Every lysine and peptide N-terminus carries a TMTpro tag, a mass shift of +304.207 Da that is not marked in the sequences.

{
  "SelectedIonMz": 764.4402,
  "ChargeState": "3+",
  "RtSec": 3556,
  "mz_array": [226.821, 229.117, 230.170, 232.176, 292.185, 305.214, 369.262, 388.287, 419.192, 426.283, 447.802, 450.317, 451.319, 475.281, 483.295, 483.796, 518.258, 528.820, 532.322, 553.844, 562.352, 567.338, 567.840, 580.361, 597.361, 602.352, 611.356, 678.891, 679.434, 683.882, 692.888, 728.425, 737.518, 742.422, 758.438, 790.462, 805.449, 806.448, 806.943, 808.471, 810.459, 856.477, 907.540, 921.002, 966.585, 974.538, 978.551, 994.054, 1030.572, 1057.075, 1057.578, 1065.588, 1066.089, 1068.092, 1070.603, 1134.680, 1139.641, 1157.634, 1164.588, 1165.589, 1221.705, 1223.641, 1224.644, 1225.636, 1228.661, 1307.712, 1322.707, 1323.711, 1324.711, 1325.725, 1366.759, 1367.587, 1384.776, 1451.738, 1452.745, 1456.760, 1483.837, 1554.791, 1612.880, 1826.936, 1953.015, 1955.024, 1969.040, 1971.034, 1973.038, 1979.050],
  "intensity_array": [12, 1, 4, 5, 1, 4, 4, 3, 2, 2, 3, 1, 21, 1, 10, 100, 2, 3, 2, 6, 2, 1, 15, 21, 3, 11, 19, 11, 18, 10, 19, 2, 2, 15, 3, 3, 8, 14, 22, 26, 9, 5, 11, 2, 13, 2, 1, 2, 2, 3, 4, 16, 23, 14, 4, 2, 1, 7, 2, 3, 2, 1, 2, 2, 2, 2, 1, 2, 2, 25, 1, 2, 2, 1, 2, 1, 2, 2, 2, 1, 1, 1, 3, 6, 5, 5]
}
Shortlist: {"KNDPASYVEVEK": 0.99}
Elemental formula: C84[13C]21H170N18[15N]6O31
Monoisotopic mass: 2290.2990 Da
Error: -0.1 ppm
Share of listed intensity explained: 66%
Cleavages seen: 11 of 11
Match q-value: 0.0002
Observed mass: 2290.299 Da
Order not shown by the fragments: none
Identified fragments:
229.117 int(VE)
305.214 whole tag
369.262 b1^2
419.192 int(PASY)
426.283 b2^2
451.319 y1
475.281 b3-17^2
483.796 b3^2
518.258 int(PASYV)
532.322 b4^2
562.352 y2-18
567.840 b5^2
580.361 y2
602.352 b6-18^2
611.356 b6^2
679.434 y3
683.882 b7-18^2
692.888 b7^2
737.518 b1
742.422 b8^2
758.438 prec-18^3
790.462 y4-18
806.943 b9^2
808.471 y4
856.477 b10^2
907.540 y5
921.002 b11^2
966.585 b3
1070.603 y6
1134.680 b5
1157.634 y7
1221.705 b6
1307.712 y9-18
1325.725 y9
1366.759 b7-18
1384.776 b7
1483.837 b8
1554.791 y11
1612.880 b9

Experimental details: The digestion used trypsin. Measured on Orbitrap Fusion Lumos.